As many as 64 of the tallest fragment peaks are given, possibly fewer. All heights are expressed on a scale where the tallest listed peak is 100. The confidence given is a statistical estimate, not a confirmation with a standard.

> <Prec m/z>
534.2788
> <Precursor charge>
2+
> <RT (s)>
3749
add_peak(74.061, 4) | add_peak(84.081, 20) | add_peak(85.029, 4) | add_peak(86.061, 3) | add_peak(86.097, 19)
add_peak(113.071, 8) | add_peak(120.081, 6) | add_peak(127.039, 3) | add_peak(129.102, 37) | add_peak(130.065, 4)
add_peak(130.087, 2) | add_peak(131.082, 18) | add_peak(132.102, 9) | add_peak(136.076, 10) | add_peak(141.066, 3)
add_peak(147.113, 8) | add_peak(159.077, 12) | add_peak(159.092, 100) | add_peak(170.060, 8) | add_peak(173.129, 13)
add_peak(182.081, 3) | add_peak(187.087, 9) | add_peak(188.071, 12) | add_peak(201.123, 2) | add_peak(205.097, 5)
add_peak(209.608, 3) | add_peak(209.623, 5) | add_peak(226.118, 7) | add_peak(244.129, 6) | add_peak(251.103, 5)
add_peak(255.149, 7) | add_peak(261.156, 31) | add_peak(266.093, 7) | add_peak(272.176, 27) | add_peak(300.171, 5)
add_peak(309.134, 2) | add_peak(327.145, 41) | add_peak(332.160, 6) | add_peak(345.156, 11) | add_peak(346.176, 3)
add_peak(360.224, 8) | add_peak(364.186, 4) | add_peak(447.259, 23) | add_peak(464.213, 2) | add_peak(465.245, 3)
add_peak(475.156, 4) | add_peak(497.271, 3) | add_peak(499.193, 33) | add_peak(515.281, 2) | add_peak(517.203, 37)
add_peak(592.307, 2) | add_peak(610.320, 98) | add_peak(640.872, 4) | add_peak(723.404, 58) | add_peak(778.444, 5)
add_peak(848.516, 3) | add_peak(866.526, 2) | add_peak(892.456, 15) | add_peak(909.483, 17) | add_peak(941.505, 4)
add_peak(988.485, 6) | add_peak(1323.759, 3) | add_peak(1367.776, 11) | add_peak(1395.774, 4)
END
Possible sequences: {"GTWIYSVNK": 0.99}
Modified residues: none
Molecular formula: C50H74N12O14
Calculated monoisotopic mass: 1066.5447 Da
Precursor mass error: -1.6 ppm
Bond coverage: 7 of 8
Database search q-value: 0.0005
Protein: E3 ubiquitin-protein ligase XIAP (XIAP, P98170)
Order not fixed by the main ion series: G1-T2
Explained peaks:
y1 147.113
y2 261.156
y3 360.224
y4 447.259
y5 610.320
y6 723.404
y7 909.483
b2 159.077
b3 345.156
y1-H2O 129.102
y1-NH3 130.087
y2-NH3 244.129
y5-H2O 592.307
y7-NH3 892.456
b2-H2O 141.066
b3-H2O 327.145
a2 131.082
internal-YS 251.103
internal-WI-CO 272.176
internal-WI 300.171
internal-IYS-H2O 346.176
internal-IYS 364.186
internal-YSVN 464.213
imm T 74.061
imm K-NH3 84.081
imm L/I 86.097
imm Y 136.076
imm W 159.092

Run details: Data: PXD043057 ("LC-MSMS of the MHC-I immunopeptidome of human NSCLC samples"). Organism of origin: Homo sapiens. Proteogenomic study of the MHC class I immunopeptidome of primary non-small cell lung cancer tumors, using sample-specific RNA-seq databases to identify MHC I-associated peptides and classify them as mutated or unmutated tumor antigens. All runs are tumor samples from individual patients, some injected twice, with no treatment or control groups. Frozen tumor tissue homogenized in CHAPS lysis buffer; MHC I complexes immunoprecipitated with W6/32 antibody beads, acid-eluted, peptides desalted on C18 stage tips; label-free nanoLC-MS/MS (C18, positive mode) on Q Exactive HF or Orbitrap Exploris 480. Digestion protocol: none (no protease).